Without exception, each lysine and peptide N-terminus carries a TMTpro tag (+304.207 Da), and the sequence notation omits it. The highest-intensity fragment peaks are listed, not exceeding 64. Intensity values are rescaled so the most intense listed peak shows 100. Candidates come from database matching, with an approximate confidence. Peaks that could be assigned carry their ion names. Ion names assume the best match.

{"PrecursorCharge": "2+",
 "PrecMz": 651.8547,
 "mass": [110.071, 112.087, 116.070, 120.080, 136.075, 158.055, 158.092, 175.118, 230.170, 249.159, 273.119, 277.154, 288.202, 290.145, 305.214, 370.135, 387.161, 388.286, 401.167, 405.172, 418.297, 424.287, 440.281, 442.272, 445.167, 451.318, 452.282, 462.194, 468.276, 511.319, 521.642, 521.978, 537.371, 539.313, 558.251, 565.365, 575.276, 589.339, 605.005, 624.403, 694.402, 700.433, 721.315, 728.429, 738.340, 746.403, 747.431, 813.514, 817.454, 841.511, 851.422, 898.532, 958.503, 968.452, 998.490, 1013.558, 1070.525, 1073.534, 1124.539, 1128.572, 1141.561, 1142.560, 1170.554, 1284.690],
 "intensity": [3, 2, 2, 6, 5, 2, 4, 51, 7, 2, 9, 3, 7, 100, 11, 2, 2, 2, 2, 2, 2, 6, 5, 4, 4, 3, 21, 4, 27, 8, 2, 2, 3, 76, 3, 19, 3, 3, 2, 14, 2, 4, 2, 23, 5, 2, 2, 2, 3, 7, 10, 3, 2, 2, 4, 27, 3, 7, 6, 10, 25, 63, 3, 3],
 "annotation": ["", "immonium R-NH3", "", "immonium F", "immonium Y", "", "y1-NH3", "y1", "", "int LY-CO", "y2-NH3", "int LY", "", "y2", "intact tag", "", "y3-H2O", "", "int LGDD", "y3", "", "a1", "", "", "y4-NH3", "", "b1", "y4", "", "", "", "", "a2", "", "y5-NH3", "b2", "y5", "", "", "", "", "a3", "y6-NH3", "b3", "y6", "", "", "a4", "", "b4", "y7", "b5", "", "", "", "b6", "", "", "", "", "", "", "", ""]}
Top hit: FLYLGDDR (0.99)
Modified residues: only the fixed ones; Theoretical neutral mass: 1301.6940 Da; Backbone bonds with an ion: 7 of 7; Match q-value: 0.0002; Source protein: Guanine deaminase (Gda, Q9R111); Residues: 428-435; Protein's organism: Mus musculus

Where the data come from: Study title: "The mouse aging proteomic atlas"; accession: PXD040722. Sample from Mus musculus. The sample: strain: C57BL/6J; genotype: wild type; mixed in run: ages 6, 15, 24 and 30 months. The peptides come from proteins digested with trypsin. The measurements were made on Orbitrap Fusion Lumos.